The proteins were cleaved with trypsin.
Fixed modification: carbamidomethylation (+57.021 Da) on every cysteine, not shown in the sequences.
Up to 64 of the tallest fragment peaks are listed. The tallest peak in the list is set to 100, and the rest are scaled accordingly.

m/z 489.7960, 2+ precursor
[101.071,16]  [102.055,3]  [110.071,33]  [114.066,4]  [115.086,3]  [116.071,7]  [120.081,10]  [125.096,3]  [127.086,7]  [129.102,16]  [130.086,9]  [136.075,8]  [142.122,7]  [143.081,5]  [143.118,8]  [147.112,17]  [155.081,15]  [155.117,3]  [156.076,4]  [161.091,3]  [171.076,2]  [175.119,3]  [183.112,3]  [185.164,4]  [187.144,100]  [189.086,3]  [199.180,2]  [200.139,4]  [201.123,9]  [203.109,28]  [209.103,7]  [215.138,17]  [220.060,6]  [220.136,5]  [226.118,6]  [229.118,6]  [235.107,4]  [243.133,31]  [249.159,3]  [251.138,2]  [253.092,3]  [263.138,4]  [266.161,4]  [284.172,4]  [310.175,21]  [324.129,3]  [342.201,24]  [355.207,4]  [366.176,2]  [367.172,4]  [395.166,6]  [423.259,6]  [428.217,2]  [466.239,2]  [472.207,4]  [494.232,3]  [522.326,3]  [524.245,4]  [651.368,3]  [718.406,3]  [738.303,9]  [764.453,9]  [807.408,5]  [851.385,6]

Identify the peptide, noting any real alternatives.
LEVLTIYK
Certainty: good

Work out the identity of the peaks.
imm. E: 102.055
y1-H2O: 129.102
y1-NH3: 130.086
imm. Y: 136.075
y1: 147.112
a2: 215.138
b2: 243.133
y2: 310.175
b3: 342.201
y3: 423.259